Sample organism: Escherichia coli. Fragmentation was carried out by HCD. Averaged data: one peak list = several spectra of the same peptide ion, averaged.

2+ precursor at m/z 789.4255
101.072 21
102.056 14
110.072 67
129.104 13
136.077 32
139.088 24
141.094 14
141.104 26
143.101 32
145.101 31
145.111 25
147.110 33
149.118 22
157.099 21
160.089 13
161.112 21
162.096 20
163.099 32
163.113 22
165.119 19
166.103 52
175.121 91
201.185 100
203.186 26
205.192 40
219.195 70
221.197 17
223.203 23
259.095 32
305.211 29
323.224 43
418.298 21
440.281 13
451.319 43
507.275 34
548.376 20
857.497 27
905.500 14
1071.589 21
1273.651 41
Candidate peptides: {"[iTRAQ8plex]-SDVDALVNAVDR": 0.90}
Formula: C59[13C]7H112N19[15N]O24; Calculated monoisotopic mass: 1576.8364 Da; Cleavages seen: 4 of 11; Protein: Cysteine desulfurase CsdA (csdA, Q46925); Location: 383-394; Taxon: Escherichia coli
Peak assignments:
mz,ion
175.121,y1
507.275,b2
305.211,intact tag
857.497,y8
1071.589,y10
905.500,b6